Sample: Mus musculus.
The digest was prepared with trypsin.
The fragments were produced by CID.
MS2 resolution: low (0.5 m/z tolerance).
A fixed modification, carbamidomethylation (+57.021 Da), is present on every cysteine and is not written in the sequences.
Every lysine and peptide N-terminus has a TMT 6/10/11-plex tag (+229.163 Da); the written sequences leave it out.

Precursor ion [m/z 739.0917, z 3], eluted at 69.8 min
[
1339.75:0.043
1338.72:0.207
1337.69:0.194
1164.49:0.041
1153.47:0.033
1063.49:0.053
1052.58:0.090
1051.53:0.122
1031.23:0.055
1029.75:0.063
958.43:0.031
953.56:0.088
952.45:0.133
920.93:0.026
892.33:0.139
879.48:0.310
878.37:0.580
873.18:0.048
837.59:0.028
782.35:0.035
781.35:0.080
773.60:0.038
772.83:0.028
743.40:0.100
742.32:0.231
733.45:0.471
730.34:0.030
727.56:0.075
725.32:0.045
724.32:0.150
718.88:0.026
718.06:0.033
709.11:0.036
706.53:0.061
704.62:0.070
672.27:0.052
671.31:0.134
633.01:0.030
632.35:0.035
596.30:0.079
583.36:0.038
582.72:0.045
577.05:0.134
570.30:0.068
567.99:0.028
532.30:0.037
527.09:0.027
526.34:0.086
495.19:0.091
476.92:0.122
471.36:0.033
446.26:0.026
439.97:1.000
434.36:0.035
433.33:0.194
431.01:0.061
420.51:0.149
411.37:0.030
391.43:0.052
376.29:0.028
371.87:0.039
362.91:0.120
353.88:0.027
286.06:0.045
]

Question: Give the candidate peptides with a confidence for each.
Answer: AGLAEAPLVTGQPGPGHGK, near certain

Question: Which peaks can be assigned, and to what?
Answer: 362.91 -> y5²⁺, 376.29 -> y1, 433.33 -> y2, 434.36 -> y2 iso1, 439.97 -> y7²⁺, 471.36 -> b3, 476.92 -> b8²⁺, 526.34 -> b9²⁺, 532.30 -> y9²⁺, 570.30 -> y3, 577.05 -> b10²⁺, 582.72 -> y10²⁺, 596.30 -> b11-H2O²⁺, 632.35 -> y11²⁺, 671.31 -> b5, 672.27 -> b5 iso1, 718.06 -> b13²⁺, 724.32 -> y5, 725.32 -> y5 iso1, 742.32 -> b6, 743.40 -> b6 iso1, 772.83 -> y14²⁺, 781.35 -> y6, 782.35 -> y6 iso1, 837.59 -> y15²⁺, 878.37 -> y7, 879.48 -> y7 iso1, 892.33 -> b17²⁺, 952.45 -> b8, 953.56 -> b8 iso1, 1051.53 -> b9, 1052.58 -> b9 iso1, 1063.49 -> y9, 1164.49 -> y10, 1337.69 -> b12

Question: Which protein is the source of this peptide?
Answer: Phosphatidylinositol 4-phosphate 5-kinase type-1 gamma (Pip5k1c, O70161), residues 38 to 56.

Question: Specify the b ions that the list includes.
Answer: b3, b5, b6, b8, b9, b10, b12, b13 and b17.

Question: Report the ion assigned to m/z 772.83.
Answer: Ion: y14²⁺. m/z: 772.83. Corresponds to the last 14 residues (APLVTGQPGPGHGK), charge 2+.

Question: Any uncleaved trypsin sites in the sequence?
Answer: The peptide contains none.